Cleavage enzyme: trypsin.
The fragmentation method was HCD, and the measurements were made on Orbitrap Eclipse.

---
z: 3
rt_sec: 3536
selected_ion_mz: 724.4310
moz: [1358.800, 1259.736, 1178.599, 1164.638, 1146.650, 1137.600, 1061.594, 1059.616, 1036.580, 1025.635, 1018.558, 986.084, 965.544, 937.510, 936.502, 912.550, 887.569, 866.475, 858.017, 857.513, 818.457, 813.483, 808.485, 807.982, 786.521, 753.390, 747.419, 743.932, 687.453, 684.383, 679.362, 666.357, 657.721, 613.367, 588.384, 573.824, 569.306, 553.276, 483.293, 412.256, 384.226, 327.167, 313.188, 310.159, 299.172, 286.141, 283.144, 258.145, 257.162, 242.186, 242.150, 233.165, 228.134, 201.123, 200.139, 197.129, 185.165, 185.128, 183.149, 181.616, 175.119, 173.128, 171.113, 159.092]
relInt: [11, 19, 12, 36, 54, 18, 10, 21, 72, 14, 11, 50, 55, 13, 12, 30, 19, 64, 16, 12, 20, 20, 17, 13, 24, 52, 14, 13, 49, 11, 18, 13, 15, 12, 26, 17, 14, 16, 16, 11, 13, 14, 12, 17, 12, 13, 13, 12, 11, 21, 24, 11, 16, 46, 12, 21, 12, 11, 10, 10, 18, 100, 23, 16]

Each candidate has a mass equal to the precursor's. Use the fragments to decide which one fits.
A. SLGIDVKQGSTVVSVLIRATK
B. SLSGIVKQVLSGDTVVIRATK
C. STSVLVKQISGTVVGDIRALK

B (SLSGIVKQVLSGDTVVIRATK). b and y ion matches: 5 for A, 17 for B and 0 for C.

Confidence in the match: confident
Fragment assignments: a2 173.128, b2 201.123, internal LSG 258.145, b4-H2O 327.167, y11^2+ 573.824, y5 588.384, y19^3+ 657.721, b14-H2O^2+ 684.383, y6 687.453, y14^2+ 743.932, y7 786.521, y15^2+ 807.982, y15^2+ M+1 808.485, b8 813.483, y16^2+ 857.513, y16^2+ M+1 858.017, y8 887.569, b9 912.550, y19^2+ 986.084, b10 1025.635, y10 1059.616, y11 1146.650, y12 1259.736, y13 1358.800